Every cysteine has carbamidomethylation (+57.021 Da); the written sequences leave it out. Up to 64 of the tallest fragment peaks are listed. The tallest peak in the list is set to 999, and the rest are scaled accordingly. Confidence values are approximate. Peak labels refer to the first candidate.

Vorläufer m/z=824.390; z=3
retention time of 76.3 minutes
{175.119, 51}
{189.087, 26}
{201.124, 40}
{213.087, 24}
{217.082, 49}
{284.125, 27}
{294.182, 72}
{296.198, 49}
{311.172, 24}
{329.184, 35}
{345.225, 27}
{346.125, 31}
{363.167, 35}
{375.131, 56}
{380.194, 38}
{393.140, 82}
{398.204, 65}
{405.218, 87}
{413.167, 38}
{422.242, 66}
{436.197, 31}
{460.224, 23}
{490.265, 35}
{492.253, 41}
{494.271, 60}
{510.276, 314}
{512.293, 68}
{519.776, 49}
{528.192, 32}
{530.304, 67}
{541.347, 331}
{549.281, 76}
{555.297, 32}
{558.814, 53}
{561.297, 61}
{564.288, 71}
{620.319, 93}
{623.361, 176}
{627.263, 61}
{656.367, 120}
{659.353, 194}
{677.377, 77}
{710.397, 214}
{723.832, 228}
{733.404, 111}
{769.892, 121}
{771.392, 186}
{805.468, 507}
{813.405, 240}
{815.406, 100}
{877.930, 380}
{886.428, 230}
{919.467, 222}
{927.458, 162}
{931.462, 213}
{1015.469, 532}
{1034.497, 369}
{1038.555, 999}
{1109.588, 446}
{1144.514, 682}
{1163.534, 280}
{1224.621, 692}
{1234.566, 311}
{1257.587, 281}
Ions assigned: 175.119 is y1 | 189.087 is a2 | 217.082 is b2 | 284.125 is internal-DAP | 346.125 is b3 | 436.197 is y3 | 519.776 is y9²⁺ | 549.281 is y4 | 555.297 is y10²⁺ | 620.319 is y5 | 733.404 is y6 | 769.892 is y14²⁺ | 813.405 is y15²⁺ | 877.930 is y16²⁺ | 927.458 is y17²⁺ | 1038.555 is y9 | 1109.588 is y10 | 1224.621 is y11
Likeliest peptide: SEESANVESSQVDAPHALALTCR [99%]
PTMs: only the fixed ones
Formula: C100H163N31O40S
Matched intensity: 34%
Bonds covered: 14 of 22
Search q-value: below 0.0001
Protein: Asparagine-linked glycosylation protein 11 homolog (BN1205_004930, A0A125YYN5)
Species: Toxoplasma gondii
Stretches of unproven order: S1-E2, S4-N6, S10-V12, P15-A17, T21-C22

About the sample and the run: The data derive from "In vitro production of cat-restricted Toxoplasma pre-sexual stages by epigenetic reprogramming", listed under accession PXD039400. Species in the dataset: Homo sapiens and Toxoplasma gondii RH. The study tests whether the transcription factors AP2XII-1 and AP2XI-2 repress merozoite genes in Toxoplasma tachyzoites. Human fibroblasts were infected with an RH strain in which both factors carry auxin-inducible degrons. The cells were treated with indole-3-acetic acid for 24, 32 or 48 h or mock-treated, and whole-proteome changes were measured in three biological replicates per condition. Conditions of this sample: strain: RH AP2XII-1 mAID / AP2XI-2 mAID; material: infected human foreskin fibroblast cells; genotype: AP2XII-1 and AP2XI-2 conditional double knockdown (auxin-inducible degron); treatment: indole-3-acetic acid (AP2 depletion); time: 48 h; medium: DMEM with 10% fetal bovine serum. Digestion enzyme: trypsin. Spectra were acquired on Q Exactive HF.